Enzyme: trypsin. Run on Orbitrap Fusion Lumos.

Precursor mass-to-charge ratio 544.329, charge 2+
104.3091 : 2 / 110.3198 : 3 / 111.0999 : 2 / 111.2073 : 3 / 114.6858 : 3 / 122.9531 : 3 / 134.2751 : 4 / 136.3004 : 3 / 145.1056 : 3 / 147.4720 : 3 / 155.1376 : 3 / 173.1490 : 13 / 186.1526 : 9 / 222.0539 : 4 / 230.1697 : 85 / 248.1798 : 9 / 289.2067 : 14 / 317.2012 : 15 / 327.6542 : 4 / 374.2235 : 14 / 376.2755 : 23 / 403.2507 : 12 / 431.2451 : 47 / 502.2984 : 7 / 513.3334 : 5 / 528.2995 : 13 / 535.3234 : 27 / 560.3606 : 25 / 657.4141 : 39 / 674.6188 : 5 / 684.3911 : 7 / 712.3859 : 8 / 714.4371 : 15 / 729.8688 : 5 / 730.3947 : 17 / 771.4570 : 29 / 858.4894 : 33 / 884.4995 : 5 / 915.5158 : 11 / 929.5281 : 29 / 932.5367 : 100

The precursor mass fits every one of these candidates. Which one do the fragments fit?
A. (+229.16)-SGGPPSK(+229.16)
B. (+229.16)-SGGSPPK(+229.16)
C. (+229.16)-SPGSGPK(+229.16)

A, sequence (+229.16)-SGGPPSK(+229.16).

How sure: near certain
Labelled peaks: 230.1697 (tag ion), 289.2067 (a1), 317.2012 (b1), 374.2235 (b2), 376.2755 (y1), 403.2507 (a3), 431.2451 (b3), 528.2995 (b4), 535.3234 (prec-H2O 2+), 560.3606 (y3), 657.4141 (y4), 684.3911 (a6), 712.3859 (b6), 714.4371 (y5), 771.4570 (y6)